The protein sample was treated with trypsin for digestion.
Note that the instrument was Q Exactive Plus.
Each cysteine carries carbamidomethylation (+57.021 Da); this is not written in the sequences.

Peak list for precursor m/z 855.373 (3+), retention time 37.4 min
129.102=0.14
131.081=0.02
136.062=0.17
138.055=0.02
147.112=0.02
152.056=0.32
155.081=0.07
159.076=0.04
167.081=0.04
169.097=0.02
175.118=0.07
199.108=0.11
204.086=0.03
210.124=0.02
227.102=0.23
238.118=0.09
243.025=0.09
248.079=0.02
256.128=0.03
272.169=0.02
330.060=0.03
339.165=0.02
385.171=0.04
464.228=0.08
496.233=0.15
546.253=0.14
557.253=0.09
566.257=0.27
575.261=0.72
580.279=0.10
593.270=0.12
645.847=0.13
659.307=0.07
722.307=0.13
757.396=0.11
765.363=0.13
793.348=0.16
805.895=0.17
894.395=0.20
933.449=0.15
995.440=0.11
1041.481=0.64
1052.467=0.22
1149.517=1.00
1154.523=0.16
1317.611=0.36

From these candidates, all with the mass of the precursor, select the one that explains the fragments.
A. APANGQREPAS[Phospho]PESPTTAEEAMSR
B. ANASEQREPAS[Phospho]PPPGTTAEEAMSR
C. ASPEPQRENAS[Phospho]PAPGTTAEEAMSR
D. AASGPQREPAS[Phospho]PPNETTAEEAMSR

C, namely ASPEPQRENAS[Phospho]PAPGTTAEEAMSR.

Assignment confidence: confident, 99%
Identified fragments:
* 131.08 = a2
* 155.08 = internal PG
* 159.08 = b2
* 169.10 = internal PA
* 175.12 = y1
* 199.11 = internal PE-CO
* 227.10 = internal PE
* 238.12 = b3-H2O
* 256.13 = b3
* 385.17 = b4
* 464.23 = y4
* 496.23 = b9-H2O 2+
* 557.25 = internal PGTTAE
* 566.26 = y11-H2O 2+
* 575.26 = y11 2+
* 593.27 = y5
* 659.31 = y13 2+
* 722.31 = y6
* 793.35 = y7
* 894.40 = y8
* 995.44 = y9
* 1041.48 = y20-H3PO4 2+
* 1052.47 = y10
* 1149.52 = y11
* 1154.52 = y22-H3PO4 2+
* 1317.61 = y13